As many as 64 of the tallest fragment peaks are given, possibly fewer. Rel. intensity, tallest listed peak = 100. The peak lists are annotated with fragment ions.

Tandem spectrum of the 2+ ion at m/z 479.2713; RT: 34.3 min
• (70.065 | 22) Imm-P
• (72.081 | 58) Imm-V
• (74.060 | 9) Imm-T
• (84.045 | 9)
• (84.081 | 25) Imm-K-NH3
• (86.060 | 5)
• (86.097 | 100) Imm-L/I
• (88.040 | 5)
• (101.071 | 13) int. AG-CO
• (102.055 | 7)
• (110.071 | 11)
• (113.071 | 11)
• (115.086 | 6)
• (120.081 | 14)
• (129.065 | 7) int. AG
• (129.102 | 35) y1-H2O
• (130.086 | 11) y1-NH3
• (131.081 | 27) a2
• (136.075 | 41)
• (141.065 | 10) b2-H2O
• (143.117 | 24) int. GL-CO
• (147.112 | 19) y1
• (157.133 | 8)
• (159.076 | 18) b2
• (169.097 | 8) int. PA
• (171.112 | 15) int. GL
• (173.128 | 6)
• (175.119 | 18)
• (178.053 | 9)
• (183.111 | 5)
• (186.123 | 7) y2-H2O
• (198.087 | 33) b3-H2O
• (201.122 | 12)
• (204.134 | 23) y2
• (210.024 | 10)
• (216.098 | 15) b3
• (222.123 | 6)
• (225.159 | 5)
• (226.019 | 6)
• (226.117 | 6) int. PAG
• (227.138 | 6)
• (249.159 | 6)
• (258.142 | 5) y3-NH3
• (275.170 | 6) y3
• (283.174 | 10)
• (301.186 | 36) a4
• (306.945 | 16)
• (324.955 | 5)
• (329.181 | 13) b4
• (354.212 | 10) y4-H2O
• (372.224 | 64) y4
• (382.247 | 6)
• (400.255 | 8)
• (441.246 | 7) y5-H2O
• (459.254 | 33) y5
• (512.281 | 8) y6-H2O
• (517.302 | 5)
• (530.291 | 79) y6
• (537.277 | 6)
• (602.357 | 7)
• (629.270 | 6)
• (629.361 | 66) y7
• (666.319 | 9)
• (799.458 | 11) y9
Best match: GTGLVASPAGK 99%
Elemental formula: C41H72N12O14; Calculated monoisotopic mass: 956.5291 Da; Cleavages seen: 9 of 10; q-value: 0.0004; Neutral mass: 956.528 Da

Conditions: Conditions of this sample: organism: bacterioplankton community (unclassified bacteria); material: seawater, 0.2-3 µm filter fraction (free-living bacteria); setting: coastal North Sea, 1 m depth, spring phytoplankton bloom; time: sampling day 7; time of day: 9 pm (late); fraction: gel slice 19. The protease here was trypsin. Mass spectrometer Q Exactive, fragmentation HCD.